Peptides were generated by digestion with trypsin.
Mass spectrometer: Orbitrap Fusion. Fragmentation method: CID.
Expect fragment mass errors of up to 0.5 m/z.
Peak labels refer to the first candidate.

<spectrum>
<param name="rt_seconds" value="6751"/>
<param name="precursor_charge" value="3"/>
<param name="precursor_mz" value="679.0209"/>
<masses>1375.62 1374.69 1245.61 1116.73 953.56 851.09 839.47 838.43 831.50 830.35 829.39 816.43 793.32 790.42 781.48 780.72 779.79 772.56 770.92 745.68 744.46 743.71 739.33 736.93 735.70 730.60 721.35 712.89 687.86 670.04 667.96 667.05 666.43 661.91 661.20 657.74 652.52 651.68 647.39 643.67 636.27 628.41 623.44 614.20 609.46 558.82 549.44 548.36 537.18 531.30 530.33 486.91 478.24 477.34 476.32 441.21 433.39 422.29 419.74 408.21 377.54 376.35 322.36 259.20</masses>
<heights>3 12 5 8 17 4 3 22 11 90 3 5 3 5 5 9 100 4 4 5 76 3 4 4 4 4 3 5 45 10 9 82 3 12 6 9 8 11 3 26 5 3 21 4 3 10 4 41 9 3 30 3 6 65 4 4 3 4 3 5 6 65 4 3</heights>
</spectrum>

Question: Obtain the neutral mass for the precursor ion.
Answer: With 1.00728 as the proton mass, (m/z − 1.00728) × 3 = 2034.041 Da.

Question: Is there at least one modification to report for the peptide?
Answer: Yes, this peptide has a TMT 6/10/11-plex tag on the N-terminus, oxidation on M1 and a TMT 6/10/11-plex tag on K14.

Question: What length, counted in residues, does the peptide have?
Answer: Residue count: 14.

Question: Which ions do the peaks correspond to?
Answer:
376.35  y1
548.36  y3
790.42  y5
739.33  b5
838.43  b6
953.56  b7
1116.73  b8
558.82  b8++
1245.61  b9
623.44  b9++
1374.69  b10
687.86  b10++
744.46  b11++
779.79  b12++
530.33  y3-H2O
643.67  y4-H2O
772.56  y5-H2O
721.35  b5-H2O
770.92  b12-H2O++
477.34  y2 or b7++
830.35  y13++ or b13++
377.54  y1 13C
531.30  y3-H2O 13C
549.44  y3 13C
839.47  b6 13C
1375.62  b10 13C

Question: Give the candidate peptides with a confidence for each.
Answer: (tmt)-M(ox)GSFAVDYEEIATK(tmt)
Chance of being right: 0.99

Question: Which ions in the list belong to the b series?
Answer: b5, b6, b7, b8, b9, b10, b11 and b12.

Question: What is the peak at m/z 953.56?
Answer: The peak at m/z 953.56 is the ion b7, which here means the first 7 residues (MGSFAVD), charge 1+.

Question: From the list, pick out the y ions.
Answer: y1, y3 and y5.